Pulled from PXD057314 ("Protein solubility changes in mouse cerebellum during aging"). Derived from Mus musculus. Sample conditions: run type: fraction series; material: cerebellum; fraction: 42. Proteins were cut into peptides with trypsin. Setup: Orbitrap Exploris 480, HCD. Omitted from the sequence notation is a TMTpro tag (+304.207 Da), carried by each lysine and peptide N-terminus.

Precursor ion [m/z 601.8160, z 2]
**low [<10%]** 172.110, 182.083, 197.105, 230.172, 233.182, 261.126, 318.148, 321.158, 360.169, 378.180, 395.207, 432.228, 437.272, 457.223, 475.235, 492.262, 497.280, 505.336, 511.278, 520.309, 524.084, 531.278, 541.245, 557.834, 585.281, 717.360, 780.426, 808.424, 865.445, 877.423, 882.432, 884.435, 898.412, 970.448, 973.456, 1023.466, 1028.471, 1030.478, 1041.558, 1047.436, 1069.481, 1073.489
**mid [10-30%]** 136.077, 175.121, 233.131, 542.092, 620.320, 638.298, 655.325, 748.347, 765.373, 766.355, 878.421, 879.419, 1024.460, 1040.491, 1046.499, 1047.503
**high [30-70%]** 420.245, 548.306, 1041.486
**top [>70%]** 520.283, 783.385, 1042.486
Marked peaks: 182.083 y1 +Y, 395.207 y3 +GR, 655.325 y5 +PY, 783.385 y6 +Q, 420.245 b1 +D, 548.306 b2 +Q, 808.424 b4 +PY, 865.445 b5 +G, 511.278 b6^2 +R, 321.158 y2-NH3, 378.180 y3-NH3, 541.245 y4-NH3, 638.298 y5-NH3, 766.355 y6-NH3, 531.278 b2-NH3, 520.309 a2, 780.426 a4, 318.148 int PYG, 136.077 imm. Y
First choice: DQPYGRY
Probability correct: 0.99
Modified residues: only the fixed ones
Elemental formula: C48[13C]7H80N12[15N]2O16
Mass error: +10.2 ppm
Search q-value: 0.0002
Source protein: KH domain-containing, RNA-binding, signal transduction-associated protein 3 (Khdrbs3, Q9R226)
Residues: 340-346
Measured neutral mass: 1201.617 Da